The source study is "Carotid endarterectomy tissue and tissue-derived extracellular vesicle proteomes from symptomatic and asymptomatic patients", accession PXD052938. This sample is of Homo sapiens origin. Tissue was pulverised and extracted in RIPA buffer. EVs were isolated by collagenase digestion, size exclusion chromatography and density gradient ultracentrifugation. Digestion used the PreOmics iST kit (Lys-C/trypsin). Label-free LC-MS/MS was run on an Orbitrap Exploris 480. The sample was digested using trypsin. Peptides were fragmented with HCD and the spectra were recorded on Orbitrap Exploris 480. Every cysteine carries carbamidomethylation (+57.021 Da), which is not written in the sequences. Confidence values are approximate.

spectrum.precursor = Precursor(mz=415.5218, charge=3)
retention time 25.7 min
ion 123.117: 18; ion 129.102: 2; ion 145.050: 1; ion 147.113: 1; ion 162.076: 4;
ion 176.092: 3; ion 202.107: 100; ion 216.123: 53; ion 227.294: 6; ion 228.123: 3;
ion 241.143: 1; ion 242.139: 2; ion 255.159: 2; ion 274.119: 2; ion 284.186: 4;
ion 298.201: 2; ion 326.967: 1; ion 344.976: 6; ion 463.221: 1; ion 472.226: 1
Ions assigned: 147.113 (y1) | 216.123 (y3++) | 472.226 (y7++) | 129.102 (y1-H2O) | 463.221 (y7-H2O++) | 274.119 (a2)
Assignment: DWEM(ox)HVHFK (prob. 0.90)
Modifications: oxidation on M4
Molecular formula: C57H77N15O15S
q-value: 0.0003
Protein: Vesicular integral-membrane protein VIP36 (LMAN2, Q12907)
Residues whose order the peaks leave open: D1-W2, E3-V6, H7-F8